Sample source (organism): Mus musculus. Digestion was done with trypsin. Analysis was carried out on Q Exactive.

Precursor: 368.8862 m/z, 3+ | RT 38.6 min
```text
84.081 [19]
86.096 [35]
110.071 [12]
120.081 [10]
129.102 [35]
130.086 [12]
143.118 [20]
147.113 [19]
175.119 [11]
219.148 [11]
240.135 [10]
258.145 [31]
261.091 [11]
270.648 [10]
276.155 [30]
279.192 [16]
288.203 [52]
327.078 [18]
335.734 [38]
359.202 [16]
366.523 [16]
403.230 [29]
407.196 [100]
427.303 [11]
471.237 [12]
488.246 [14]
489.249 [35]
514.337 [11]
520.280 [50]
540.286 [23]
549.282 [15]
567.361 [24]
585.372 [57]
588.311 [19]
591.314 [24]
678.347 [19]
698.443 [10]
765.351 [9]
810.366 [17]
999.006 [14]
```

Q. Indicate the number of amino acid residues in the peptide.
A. Residue count: 10.

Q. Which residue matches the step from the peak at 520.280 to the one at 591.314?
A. Subtraction gives 71.034, which matches the residue mass of alanine (A) (71.037).

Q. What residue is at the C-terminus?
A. It is lysine (K).

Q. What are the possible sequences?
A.
1. GKKLSAIMEK, almost certain

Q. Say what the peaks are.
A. K-NH3 immonium (84.081); L/I immonium (86.096); y1-H2O (129.102); y1-NH3 (130.086); y1 (147.113); y2-H2O (258.145); ME internal (261.091); y2 (276.155); y3 (407.196); b4 (427.303); b5 (514.337); y4 (520.280); b6-H2O (567.361); b6 (585.372); y5 (591.314); y6 (678.347)

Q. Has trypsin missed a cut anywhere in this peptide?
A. The number of missed sites is 2: after K2 and K3.

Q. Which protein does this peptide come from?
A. Adenylate kinase isoenzyme 1 (Ak1, Q9R0Y5), residues 54 to 63.

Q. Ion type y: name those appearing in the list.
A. y1, y2, y3, y4, y5 and y6.